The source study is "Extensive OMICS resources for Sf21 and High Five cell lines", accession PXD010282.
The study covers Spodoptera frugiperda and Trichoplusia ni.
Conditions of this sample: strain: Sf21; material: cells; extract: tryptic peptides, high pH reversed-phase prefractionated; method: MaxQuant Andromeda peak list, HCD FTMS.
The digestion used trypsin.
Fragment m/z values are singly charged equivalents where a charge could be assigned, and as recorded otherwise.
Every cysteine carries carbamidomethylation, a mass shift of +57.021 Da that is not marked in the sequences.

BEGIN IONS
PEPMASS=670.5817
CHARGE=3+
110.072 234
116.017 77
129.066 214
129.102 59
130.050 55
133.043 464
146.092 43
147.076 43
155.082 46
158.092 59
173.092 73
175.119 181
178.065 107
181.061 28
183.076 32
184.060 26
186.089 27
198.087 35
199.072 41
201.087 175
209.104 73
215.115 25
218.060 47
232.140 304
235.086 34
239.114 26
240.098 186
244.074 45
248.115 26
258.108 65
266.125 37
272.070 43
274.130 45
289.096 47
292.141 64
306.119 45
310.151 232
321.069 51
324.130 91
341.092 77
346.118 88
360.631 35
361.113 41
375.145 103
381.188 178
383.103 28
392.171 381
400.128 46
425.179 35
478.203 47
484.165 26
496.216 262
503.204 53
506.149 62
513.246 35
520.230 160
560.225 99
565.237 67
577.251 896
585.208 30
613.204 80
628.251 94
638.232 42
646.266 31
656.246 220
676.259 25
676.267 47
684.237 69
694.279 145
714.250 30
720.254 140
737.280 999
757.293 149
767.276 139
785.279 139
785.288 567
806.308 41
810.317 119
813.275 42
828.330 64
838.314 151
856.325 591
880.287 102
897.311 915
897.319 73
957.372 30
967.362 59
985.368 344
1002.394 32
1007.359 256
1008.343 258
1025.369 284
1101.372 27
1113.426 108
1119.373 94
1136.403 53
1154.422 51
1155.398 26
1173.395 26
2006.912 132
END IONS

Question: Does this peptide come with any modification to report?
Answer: No, nothing to report.

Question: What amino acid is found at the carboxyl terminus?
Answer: Arginine (R)

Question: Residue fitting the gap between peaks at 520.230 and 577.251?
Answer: The gap comes to 57.021. The residue that fits is glycine (G), residue mass 57.021.

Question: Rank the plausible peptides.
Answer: ATHADCEAEQCCGQCGR [0.99]

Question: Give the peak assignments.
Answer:
175.119 → y1
232.140 → y2
392.171 → y3
520.230 → y4
577.251 → y5
737.280 → y6
897.311 → y7
1025.369 → y8
1154.422 → y9
173.092 → b2
310.151 → b3
381.188 → b4
496.216 → b5
656.246 → b6
785.288 → b7
856.325 → b8
985.368 → b9
1113.426 → b10
158.092 → y1-NH3
215.115 → y2-NH3
375.145 → y3-NH3
503.204 → y4-NH3
560.225 → y5-NH3
720.254 → y6-NH3
360.631 → y6-NH3++
880.287 → y7-NH3
1008.343 → y8-NH3
1136.403 → y9-H2O
155.082 → b2-H2O
292.141 → b3-H2O
478.203 → b5-H2O
638.232 → b6-H2O
767.276 → b7-H2O
838.314 → b8-H2O
967.362 → b9-H2O
628.251 → a6
757.293 → a7
828.330 → a8
957.372 → a9
183.076 → internal-EA-H2O
186.089 → internal-GQ
201.087 → internal-EA
209.104 → internal-HA
218.060 → internal-CG
239.114 → internal-TH
240.098 → internal-EQ-H2O
258.108 → internal-EQ
289.096 → internal-QC
321.069 → internal-CC
324.130 → internal-HAD
346.118 → internal-CGQ
425.179 → internal-THAD
484.165 → internal-HADC
506.149 → internal-QCCG
110.072 → H immonium
133.043 → C(cam) immonium

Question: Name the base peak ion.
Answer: The m/z 737.280 peak is y6, meaning the last 6 residues (CGQCGR), charge 1+.